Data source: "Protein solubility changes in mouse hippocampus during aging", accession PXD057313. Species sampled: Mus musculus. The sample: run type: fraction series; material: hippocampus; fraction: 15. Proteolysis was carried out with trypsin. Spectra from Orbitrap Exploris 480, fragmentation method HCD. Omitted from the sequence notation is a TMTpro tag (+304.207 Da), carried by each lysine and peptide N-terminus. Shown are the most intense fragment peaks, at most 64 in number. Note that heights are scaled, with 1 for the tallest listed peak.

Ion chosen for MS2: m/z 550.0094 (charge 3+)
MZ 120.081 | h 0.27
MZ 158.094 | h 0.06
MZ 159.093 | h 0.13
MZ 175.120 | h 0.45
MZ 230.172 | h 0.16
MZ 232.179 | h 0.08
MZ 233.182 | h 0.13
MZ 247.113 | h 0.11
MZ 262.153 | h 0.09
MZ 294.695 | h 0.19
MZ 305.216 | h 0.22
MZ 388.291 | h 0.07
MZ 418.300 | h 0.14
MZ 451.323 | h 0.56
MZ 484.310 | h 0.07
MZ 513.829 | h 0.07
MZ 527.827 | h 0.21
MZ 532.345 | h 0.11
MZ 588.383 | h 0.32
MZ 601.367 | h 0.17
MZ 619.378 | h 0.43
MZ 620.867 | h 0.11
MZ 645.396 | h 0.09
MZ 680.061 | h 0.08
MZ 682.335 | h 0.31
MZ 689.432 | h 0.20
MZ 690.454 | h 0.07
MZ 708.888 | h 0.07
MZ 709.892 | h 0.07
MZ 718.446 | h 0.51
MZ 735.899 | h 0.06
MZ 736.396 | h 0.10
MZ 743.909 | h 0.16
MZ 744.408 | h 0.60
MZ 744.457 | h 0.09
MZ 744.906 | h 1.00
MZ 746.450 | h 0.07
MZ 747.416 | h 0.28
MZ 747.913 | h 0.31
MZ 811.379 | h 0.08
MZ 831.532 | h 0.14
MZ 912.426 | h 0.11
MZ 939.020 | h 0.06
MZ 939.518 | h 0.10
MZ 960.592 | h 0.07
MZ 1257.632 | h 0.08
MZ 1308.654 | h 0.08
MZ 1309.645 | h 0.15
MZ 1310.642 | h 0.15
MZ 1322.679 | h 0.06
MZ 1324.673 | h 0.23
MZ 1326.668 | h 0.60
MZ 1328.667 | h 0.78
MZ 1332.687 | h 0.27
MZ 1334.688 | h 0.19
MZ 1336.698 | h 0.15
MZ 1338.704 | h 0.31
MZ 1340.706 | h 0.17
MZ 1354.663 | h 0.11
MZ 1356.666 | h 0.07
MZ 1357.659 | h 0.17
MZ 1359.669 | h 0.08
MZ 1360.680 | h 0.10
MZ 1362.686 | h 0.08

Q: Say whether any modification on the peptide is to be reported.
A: No, none.

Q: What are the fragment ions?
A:
451.32: y1 +K
588.38: y2 +H
294.70: y2²⁺
689.43: y3 +T
418.30: b1 +I
532.35: b3 +GG
619.38: b4 +S
718.45: b5 +V
831.53: b6 +L
601.37: b4-H2O
690.45: a5
305.22: intact tag

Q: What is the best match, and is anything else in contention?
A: IGGSVLQTHK
Estimated confidence: 0.99
Competing matches: -

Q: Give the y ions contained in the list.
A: y1, y2 and y3.

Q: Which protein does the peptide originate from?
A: Protocadherin-20 (Pcdh20, Q8BIZ0), residues 387 to 396.